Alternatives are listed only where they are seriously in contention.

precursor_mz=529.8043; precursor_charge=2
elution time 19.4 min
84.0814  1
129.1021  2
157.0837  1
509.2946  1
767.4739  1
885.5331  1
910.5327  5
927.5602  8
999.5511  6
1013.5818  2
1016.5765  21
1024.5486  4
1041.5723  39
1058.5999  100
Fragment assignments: b6 (767.47); p (1058.60)
First choice: RAQRVRAAM (uncertain)
Neutral mass: 1057.594 Da

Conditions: The sample derives from Homo sapiens. Sample details: extract: MHC class I immunoprecipitated peptides. No protease was used to prepare these peptides. Source instrument: orbitrap.